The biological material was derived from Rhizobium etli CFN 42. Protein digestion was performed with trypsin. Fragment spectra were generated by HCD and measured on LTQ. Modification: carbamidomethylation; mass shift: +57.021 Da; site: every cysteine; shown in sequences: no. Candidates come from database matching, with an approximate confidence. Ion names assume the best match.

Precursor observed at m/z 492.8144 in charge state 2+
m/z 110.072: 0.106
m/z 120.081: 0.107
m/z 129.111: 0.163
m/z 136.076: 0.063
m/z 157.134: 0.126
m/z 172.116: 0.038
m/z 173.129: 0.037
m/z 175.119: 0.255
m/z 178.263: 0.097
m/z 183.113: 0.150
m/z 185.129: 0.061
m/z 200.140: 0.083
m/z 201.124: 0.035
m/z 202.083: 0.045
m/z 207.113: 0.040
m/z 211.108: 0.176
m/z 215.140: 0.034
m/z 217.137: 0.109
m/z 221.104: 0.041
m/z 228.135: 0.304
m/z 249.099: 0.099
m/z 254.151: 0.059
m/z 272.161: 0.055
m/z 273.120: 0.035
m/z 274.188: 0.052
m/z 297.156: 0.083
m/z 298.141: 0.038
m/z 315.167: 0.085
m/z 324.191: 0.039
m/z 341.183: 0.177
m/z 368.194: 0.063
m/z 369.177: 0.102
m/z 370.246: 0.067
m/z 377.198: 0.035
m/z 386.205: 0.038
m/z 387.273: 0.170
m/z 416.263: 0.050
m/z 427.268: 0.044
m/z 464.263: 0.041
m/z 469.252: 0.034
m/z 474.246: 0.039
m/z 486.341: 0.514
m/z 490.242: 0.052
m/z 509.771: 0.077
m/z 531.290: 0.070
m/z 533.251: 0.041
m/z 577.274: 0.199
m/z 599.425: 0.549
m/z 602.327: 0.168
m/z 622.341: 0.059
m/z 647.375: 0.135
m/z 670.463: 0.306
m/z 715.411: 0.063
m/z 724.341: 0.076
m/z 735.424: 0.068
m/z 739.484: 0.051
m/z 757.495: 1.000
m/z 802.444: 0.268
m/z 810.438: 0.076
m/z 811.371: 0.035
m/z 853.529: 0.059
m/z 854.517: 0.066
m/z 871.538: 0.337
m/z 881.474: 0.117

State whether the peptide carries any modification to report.
Nope.

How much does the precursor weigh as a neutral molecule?
The expression (m/z − 1.00728) × 2 evaluates to 983.614 Da.

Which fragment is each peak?
175.119 [y1 +R], 274.188 [y2 +V], 387.273 [y3 +L], 486.341 [y4 +V], 599.425 [y5 +I], 670.463 [y6 +A], 757.495 [y7 +S], 871.538 [y8 +N], 228.135 [b2 +LN], 315.167 [b3 +S], 386.205 [b4 +A], 370.246 [y3-NH3], 739.484 [y7-H2O], 853.529 [y8-H2O], 854.517 [y8-NH3], 427.268 [y8-H2O^2], 211.108 [b2-NH3], 297.156 [b3-H2O], 298.141 [b3-NH3], 368.194 [b4-H2O], 369.177 [b4-NH3], 200.140 [a2], 157.134 [int AI-CO], 185.129 [int AI], 202.083 [int NS], 254.151 [int SAI-H2O], 272.161 [int SAI], 273.120 [int NSA]

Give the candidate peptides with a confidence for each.
  LNSAIVLVR [0.99]

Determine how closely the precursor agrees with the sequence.
+1.5 ppm, based on a calculated m/z of 492.8137.

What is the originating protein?
7-methyl-GTP pyrophosphatase (RHE_CH00002, Q2KEA0), residues 109 to 117.

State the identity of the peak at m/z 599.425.
The ion observed at m/z 599.425 is y5. It represents the last 5 residues (IVLVR), charge 1+.